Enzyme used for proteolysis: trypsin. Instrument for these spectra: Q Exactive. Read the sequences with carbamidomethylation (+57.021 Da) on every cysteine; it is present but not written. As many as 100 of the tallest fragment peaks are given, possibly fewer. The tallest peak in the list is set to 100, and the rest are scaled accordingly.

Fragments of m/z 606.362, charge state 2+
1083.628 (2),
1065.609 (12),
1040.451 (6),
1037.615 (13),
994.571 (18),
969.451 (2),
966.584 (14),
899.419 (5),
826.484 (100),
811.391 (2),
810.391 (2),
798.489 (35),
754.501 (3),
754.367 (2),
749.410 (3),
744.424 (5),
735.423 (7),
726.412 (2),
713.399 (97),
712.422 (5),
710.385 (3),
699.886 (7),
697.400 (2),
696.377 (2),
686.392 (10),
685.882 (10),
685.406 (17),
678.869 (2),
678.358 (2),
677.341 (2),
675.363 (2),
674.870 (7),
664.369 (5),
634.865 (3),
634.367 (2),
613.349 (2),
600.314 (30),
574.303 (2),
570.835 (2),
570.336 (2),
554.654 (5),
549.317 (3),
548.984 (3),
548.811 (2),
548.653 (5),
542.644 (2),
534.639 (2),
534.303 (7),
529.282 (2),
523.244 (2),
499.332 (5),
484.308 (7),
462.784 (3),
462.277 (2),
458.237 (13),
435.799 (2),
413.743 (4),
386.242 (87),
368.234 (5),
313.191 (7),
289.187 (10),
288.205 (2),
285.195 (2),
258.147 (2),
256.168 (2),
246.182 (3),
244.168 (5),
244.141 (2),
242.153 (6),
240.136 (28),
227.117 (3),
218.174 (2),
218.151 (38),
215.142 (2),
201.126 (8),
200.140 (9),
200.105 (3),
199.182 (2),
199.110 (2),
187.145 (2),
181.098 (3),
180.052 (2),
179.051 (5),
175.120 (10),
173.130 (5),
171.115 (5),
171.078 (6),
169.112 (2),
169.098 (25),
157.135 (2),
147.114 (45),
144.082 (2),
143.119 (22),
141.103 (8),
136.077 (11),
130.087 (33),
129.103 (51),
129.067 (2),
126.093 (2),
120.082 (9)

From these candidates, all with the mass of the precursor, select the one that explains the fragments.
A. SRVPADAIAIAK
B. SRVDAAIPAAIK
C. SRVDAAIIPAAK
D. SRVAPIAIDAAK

C fits best.

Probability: 99%
What each peak is: 826.484: b(8) | 713.399: b(7) | 386.242: y(4) | 129.103: y(1)-H2O | 147.114: y(1) | 218.151: y(2) | 798.489: a(8) | 130.087: y(1)-NH3 | 600.314: b(6) | 240.136: internal PAA | 169.098: internal PA | 994.571: b(10) | 685.406: a(7) | 966.584: a(10) | 1037.615: a(11) | 458.237: b(4) | 1065.609: b(11) | 289.187: y(3) | 200.140: y(2)-H2O | 141.103: internal PA-CO | 201.126: y(2)-NH3 | 368.234: y(4)-H2O | 499.332: y(5) | 413.743: b(8)^2 | 227.117: b(2)-NH3 | 462.277: b(9)^2 | 696.377: b(7)-NH3 | 256.168: internal AAI | 529.282: b(5) | 244.141: b(2)